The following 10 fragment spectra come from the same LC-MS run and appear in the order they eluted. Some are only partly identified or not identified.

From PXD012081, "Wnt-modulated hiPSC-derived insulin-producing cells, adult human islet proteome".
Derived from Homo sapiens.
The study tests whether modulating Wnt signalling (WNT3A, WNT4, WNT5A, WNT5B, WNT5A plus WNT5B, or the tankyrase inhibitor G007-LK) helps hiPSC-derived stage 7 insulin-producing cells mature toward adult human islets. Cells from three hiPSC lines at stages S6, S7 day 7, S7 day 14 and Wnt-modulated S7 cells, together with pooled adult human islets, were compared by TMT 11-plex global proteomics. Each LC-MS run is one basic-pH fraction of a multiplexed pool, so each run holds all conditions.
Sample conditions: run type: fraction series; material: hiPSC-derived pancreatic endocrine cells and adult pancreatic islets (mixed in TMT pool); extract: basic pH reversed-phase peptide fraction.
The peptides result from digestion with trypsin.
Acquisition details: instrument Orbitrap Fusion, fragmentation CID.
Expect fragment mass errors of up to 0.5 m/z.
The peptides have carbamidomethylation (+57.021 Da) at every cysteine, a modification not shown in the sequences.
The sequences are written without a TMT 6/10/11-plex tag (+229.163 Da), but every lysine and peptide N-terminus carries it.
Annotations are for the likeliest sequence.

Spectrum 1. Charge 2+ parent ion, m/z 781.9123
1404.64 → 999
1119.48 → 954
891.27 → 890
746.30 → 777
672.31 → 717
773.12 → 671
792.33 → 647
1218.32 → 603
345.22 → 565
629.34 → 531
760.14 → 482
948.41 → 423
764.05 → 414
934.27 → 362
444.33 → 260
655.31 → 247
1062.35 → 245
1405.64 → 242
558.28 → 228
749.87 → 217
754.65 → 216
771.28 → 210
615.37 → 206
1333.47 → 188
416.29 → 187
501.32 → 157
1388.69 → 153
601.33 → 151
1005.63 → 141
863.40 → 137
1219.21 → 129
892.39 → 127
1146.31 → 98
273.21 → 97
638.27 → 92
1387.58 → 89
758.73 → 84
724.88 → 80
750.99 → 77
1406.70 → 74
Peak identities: y5 = 615.37 | y6 +G = 672.31 | y7 +V = 771.28 | y8 +Y = 934.27 | y9 +A = 1005.63 | y10 +G = 1062.35 | y11 +G = 1119.48 | y12 +V = 1218.32 | b1 +D = 345.22 | b2 +V = 444.33 | b3 +G = 501.32 | b4 +G = 558.28 | b5 +A = 629.34 | b6 +Y = 792.33 | b7 +V = 891.27 | b8 +G = 948.41 | b10 +PT = 1146.31 | b12 +QN = 1388.69 | y6-NH3 = 655.31 | a2 = 416.29 | a5 = 601.33 | a7 = 863.40 | precursor-H2O^2 = 773.12 | b7 13C = 892.39 | y12 13C = 1219.21
Interpretation: DVGGAYVGPTQNR [very strong]

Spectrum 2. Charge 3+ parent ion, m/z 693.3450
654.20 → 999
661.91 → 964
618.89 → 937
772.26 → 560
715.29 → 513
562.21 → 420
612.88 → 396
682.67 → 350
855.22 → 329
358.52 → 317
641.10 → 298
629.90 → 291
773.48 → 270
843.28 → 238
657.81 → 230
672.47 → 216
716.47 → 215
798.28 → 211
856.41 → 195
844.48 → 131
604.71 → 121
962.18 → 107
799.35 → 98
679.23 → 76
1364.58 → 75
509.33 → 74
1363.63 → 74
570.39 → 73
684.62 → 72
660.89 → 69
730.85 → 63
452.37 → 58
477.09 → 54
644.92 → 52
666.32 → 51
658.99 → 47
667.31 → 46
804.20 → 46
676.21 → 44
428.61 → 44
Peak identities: y7 = 715.29 | y8 +G = 772.26 | y9 +A = 843.28 | y14^2 = 641.10 | b4 = 570.39 | b5 +P = 667.31 | b6 +M = 798.28 | b7 +G = 855.22 | b10^2 +PP[Oxidation]G = 562.21 | b12^2 +LA = 654.20 | b13 +G = 1363.63 | b13^2 = 682.67 | b14^2 +P = 730.85 | b12-H2O^2 = 644.92 | y7 13C = 716.47 | b6 13C = 799.35 | y9 13C = 844.48 | b7 13C = 856.41 | b13 13C = 1364.58
Interpretation: GP[Oxidation]P[Oxidation]GPMGPP[Oxidation]GLAGPP[Oxidation]GESGR [very weak] or GPP[Oxidation]GPM[Oxidation]GPP[Oxidation]GLAGPP[Oxidation]GESGR [very weak] or GPP[Oxidation]GP[Oxidation]MGPP[Oxidation]GLAGPP[Oxidation]GESGR [very weak]
The site of the modification is ambiguous.

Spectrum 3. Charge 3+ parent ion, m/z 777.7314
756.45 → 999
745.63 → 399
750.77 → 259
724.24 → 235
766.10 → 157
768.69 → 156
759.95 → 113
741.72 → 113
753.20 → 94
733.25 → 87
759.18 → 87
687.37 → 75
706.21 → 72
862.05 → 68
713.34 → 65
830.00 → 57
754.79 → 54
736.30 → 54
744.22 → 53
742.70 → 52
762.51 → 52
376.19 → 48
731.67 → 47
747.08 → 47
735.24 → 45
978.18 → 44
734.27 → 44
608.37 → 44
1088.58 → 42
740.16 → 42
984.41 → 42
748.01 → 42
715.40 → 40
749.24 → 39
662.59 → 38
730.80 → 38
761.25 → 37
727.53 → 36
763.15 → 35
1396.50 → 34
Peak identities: y1 +K = 376.19 | y3 +TM = 608.37 | y11^2 = 724.24 | b11^2 = 687.37 | b12^2 +S = 730.80 | b14^2 +M[Oxidation]D = 862.05 | b16^2 +TM = 978.18 | y11-H2O^2 = 715.40
Interpretation: GRPMVISSGMQSM[Oxidation]DTMK at M+1 [moderate]

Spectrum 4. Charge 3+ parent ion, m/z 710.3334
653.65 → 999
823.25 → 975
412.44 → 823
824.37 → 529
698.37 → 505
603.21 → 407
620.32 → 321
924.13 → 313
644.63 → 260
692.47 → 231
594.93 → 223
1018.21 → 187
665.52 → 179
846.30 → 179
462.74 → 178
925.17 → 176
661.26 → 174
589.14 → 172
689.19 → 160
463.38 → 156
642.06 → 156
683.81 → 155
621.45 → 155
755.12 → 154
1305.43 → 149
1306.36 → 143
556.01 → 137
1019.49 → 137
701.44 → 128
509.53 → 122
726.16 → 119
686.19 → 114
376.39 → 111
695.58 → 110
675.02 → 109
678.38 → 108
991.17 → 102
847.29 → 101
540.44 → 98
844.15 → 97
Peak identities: y6 = 726.16 | y7 +P = 823.25 | y7^2 = 412.44 | y8 +T = 924.13 | y8^2 = 462.74 | y9^2 +W = 556.01 | y11^2 +N[Deamidated]G = 642.06 | y13^2 +PE = 755.12 | b3 +LNY = 620.32 | b5 +PE = 846.30 | b7 +N[Deamidated]G = 1018.21 | b9 +WT = 1305.43 | b9^2 = 653.65 | a4 = 689.19 | b8^2 or b3-NH3 = 603.21 | b3 13C = 621.45 | y7 13C = 824.37 | b5 13C = 847.29 | y8 13C = 925.17 | b9 13C = 1306.36
Interpretation: LNYPEN[Deamidated]GWTPGEDSYR at M+1 [weak] or LN[Deamidated]YPENGWTPGEDSYR at M+1 [very weak]

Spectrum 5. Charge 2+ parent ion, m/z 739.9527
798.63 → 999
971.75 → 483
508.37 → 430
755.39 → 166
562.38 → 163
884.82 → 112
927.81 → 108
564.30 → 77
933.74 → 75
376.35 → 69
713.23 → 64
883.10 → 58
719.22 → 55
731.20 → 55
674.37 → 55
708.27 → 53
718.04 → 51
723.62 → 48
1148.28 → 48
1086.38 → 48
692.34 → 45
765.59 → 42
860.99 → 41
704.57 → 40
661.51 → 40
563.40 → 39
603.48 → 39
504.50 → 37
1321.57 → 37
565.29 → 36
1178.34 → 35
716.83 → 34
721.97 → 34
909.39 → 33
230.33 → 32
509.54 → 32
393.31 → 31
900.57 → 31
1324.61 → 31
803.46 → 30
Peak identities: y1 +K = 376.35 | y2 +Q = 504.50 | y3 +V = 603.48 | y6 +LLA = 900.57 | y7 +A = 971.75 | b1 +Y = 393.31 | b2 +N[Deamidated] = 508.37 | b4 +AL = 692.34 | b3-NH3 = 562.38 | precursor-H2O^2 = 731.20 | b2 13C = 509.54 | b3-NH3 13C = 563.40
Interpretation: YN[Deamidated]ALLAVQK [very strong]

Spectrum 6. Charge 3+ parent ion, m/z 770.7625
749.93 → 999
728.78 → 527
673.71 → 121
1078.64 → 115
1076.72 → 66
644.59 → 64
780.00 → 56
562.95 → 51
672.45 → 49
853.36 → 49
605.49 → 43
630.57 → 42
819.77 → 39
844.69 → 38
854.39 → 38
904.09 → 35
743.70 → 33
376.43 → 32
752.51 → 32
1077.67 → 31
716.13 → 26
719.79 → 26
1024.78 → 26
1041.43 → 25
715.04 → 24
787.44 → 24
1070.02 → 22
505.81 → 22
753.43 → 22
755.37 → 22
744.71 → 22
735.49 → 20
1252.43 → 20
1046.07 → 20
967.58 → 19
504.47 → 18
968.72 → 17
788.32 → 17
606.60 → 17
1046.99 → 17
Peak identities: y1 +K = 376.43 | y2 +Q = 504.47 | y3 +T = 605.49 | y4 +F = 752.51 | b5^2 = 562.95 | b6^2 +Y = 644.59 | b9^2 +GLT = 780.00 | b11^2 +FT = 904.09 | y4-NH3 = 735.49 | y3 13C = 606.60
Interpretation: YKVCN[Deamidated]YGLTFTQK [weak]

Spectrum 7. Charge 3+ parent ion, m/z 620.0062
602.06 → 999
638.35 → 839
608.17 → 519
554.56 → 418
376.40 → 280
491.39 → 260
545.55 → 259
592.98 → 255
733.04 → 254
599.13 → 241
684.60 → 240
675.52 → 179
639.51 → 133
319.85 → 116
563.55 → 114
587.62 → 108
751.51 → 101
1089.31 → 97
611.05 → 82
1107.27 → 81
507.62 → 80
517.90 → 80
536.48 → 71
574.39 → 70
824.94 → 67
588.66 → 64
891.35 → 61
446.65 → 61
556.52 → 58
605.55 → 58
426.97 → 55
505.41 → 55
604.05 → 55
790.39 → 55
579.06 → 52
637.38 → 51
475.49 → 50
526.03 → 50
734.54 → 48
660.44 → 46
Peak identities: y1 +K = 376.40 | y2 +D = 491.39 | y3 +M[Oxidation] = 638.35 | y3^2 = 319.85 | y4 +I = 751.51 | y5^2 +T = 426.97 | y8^2 +GTN[Deamidated] = 563.55 | b5 = 790.39 | b6^2 +T = 446.65 | b8^2 +N[Deamidated]T = 554.56 | b10^2 +IM[Oxidation] = 684.60 | y4-NH3 = 734.54 | y6-H2O^2 = 475.49 | y7-H2O^2 = 526.03 | b8-H2O^2 = 545.55 | b9-H2O^2 = 602.06 | b10-H2O^2 = 675.52 | b11-H2O^2 = 733.04 | b9^2 or y9-H2O^2 = 611.05 | y3 13C = 639.51
Interpretation: YNILGTN[Deamidated]TIM[Oxidation]DK [strong]

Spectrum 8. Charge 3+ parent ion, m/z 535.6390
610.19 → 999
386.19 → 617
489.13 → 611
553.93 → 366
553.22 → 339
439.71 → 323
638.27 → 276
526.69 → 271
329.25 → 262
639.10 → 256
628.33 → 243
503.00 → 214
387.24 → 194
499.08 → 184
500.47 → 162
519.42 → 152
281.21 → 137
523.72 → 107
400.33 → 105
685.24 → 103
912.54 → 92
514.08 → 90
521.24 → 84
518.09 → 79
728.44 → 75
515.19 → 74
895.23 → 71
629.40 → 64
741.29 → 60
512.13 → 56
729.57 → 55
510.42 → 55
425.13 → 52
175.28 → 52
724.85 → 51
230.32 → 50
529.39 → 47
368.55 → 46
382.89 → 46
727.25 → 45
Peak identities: y1 +R = 175.28 | y3 +PG = 329.25 | y4 +G = 386.19 | y5 +L = 499.08 | y6 +E = 628.33 | y7 +V = 727.25 | b6^2 = 439.71 | b8^2 +VE = 553.22 | b9^2 +L = 610.19 | b10^2 +G = 638.27 | b2-H2O = 400.33 | b3 or b7^2 = 489.13 | precursor-H2O^3 = 529.39 | y4 13C = 387.24
Interpretation: STAFQLVELGPGR at M+1 [very strong]

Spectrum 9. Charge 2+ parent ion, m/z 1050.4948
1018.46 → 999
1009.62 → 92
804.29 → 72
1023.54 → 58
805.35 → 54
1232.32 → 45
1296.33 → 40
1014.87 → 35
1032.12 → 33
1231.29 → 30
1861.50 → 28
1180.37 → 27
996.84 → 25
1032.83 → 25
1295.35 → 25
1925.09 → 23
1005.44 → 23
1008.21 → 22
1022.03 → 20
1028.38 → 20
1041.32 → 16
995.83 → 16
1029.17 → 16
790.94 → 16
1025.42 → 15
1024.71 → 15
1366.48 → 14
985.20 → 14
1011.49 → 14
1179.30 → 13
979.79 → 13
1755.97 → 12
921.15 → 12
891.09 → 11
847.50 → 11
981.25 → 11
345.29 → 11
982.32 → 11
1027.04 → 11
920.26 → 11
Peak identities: y7 = 804.29 | b6 = 920.26 | b8 +LF = 1180.37 | b9 +D = 1295.35 | a7 = 1005.44
Interpretation: DM[Oxidation]NQGELFDCALLGDR at M+1 [weak]

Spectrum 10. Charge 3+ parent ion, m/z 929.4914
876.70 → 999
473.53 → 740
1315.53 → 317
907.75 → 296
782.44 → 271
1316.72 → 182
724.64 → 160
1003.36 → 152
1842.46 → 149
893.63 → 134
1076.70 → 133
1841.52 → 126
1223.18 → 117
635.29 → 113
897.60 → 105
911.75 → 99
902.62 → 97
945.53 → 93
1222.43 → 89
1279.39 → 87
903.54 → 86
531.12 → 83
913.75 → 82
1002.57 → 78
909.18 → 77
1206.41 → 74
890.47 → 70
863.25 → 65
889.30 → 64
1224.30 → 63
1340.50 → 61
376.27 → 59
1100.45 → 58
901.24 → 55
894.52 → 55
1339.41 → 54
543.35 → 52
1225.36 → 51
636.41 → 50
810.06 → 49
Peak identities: y1 +K = 376.27 | y4 +KLV = 945.53 | y4^2 = 473.53 | y5^2 +N[Deamidated] = 531.12 | y8^2 +EEE = 724.64 | y11^2 +TDD = 890.47 | y13^2 +PE = 1003.36 | y14^2 +F = 1076.70 | y16^2 +YE = 1222.43 | b3 +IYE = 635.29 | b4 +F = 782.44 | b9 = 1339.41 | b13 = 1841.52 | b14^2 +K = 1100.45 | b3 13C = 636.41 | b13 13C = 1842.46
Interpretation: IYEFPETDDEEEN[Deamidated]KLVK [very strong]